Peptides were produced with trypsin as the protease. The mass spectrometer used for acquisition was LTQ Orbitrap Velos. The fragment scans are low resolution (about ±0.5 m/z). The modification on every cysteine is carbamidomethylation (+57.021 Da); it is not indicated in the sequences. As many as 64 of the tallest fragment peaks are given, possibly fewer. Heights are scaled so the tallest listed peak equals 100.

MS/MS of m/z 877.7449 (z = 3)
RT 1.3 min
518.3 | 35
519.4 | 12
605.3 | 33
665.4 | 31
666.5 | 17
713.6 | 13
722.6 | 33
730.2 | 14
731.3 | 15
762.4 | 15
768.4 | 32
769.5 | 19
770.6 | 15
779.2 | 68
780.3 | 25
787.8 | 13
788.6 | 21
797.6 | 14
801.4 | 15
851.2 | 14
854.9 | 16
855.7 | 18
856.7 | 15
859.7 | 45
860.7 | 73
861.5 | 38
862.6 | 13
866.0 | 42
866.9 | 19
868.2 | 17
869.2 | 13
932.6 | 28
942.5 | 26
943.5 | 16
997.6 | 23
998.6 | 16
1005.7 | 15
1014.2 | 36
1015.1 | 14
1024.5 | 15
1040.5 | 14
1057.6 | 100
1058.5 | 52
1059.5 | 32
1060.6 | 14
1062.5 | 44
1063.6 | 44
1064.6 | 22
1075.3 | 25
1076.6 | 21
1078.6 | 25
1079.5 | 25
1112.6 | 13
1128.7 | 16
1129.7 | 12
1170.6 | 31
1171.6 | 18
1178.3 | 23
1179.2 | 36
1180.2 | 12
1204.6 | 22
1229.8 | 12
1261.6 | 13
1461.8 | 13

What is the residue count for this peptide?
The peptide has 22 residues.

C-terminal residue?
R, arginine.

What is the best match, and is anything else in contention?
LYTQVYSGYGESLIDYNFNQTR
Estimated confidence: 0.99

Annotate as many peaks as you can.
518.3 → y4
665.4 → y5 +F
942.5 → y7 +YN
1170.6 → y9 +ID
860.7 → y14 2+
932.6 → y16 2+ +SG
1014.2 → y17 2+ +Y
1063.6 → y18 2+ +V
1178.3 → y20 2+ +TQ
605.3 → b5
768.4 → b6 +Y
1261.6 → b11
1461.8 → b13 +SL
762.4 → y6-NH3
1040.5 → y8-NH3
722.6 → b13-H2O 2+
1057.6 → y8 or b18 2+
519.4 → y4 iso1
666.5 → y5 iso1
769.5 → b6 iso1
943.5 → y7 iso1
1171.6 → y9 iso1

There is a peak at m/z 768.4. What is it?
Peak m/z 768.4 -> b6: the first 6 residues (LYTQVY), charge 1+.

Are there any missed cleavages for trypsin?
Missed cleavages: none.

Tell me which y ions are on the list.
y4, y5, y7, y9, y14, y16, y17, y18 and y20.